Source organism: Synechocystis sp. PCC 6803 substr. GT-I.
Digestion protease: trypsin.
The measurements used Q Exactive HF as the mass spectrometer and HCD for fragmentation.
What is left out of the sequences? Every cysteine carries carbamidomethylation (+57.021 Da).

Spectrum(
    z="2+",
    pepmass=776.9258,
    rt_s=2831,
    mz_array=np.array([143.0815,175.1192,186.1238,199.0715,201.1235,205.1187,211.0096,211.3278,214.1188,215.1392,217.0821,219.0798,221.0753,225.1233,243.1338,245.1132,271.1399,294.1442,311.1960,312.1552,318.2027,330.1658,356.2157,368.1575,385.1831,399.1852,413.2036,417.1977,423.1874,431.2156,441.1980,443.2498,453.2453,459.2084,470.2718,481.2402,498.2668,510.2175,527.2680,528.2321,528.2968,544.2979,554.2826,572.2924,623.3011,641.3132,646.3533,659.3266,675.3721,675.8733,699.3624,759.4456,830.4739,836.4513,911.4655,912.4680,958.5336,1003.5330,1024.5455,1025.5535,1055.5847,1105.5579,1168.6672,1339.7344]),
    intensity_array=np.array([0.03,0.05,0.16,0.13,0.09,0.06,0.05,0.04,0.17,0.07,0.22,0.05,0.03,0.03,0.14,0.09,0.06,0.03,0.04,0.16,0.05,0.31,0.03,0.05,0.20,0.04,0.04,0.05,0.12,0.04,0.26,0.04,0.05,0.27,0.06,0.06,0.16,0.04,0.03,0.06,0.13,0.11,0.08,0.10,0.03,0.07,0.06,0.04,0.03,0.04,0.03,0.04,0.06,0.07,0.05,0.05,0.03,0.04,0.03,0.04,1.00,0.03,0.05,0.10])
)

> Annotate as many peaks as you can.
175.1192 (y1 +R) | 646.3533 (y5) | 830.4739 (y7 +AL) | 958.5336 (y8 +Q) | 1055.5847 (y9 +P) | 528.2968 (y9++) | 1168.6672 (y10 +I) | 1339.7344 (y12 +GN) | 214.1188 (b2 +NV) | 271.1399 (b3 +G) | 385.1831 (b4 +N) | 498.2668 (b5 +I) | 368.1575 (b4-NH3) | 481.2402 (b5-NH3) | 186.1238 (a2) | 470.2718 (a5) | 453.2453 (NIPQ internal)

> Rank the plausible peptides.
NVGNIPQALTELQR (near certain, 99%)

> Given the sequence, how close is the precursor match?
We calculate m/z 776.9257, so the error is +0.1 ppm.

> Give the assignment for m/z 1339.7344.
The peak at m/z 1339.7344 is y12: the last 12 residues (GNIPQALTELQR), charge 1+.